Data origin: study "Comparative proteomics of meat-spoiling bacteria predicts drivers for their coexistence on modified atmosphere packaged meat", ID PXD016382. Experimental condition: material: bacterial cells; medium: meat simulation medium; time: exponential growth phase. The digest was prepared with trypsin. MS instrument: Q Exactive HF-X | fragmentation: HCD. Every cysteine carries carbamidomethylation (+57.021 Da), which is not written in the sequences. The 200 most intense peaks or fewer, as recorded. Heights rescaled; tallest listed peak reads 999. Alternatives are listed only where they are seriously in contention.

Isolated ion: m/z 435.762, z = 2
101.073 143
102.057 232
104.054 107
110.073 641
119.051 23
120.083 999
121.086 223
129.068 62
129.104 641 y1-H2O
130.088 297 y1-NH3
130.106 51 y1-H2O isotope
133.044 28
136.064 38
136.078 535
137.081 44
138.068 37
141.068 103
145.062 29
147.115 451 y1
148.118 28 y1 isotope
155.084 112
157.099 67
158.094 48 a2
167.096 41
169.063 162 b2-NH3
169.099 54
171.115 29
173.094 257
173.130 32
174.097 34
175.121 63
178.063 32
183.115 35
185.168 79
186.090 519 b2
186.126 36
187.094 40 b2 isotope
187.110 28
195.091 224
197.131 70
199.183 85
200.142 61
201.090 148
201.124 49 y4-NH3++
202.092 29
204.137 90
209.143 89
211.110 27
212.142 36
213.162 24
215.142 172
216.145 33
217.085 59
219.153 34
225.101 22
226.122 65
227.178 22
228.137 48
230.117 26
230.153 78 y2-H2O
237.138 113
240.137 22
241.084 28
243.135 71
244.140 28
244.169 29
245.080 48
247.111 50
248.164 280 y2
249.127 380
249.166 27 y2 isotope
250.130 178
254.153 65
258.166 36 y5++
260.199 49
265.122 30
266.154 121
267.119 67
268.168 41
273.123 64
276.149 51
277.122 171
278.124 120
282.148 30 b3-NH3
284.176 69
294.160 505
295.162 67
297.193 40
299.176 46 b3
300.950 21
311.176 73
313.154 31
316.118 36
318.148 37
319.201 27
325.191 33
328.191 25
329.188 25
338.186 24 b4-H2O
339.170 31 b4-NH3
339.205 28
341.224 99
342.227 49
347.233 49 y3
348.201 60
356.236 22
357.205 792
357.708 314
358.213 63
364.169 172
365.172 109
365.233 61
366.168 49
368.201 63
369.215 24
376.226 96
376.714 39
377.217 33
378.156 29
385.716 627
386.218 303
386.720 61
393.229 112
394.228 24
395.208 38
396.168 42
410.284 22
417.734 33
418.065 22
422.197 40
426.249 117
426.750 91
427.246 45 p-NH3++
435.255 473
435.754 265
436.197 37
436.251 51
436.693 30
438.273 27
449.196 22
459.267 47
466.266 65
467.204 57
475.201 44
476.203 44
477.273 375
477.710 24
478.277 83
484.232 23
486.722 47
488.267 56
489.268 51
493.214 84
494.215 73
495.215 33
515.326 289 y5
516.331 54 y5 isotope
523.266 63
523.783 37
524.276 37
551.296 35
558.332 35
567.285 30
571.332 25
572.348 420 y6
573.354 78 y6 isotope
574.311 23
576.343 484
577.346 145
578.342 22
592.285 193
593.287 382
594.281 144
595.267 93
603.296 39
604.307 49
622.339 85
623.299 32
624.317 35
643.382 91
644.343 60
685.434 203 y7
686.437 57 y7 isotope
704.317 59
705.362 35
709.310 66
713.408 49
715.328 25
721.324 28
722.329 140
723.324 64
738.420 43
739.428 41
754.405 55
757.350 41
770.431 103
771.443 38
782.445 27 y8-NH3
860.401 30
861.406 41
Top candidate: ANLGPAVTK
Reliability: almost certain
Molecular formula: C38H67N11O12; Calculated monoisotopic mass: 869.4971 Da; Precursor neutral mass: 869.509 Da; Order not shown by the fragments: A1-N2, P5-A6
Another precursor seems to contribute: FEVECGK, charge 2, m/z 434.70; its peaks: 204.137 [y2] | 277.122 [b2] | 364.169 [y3] | 493.214 [y4] | 592.285 [y5] | 721.324 [y6]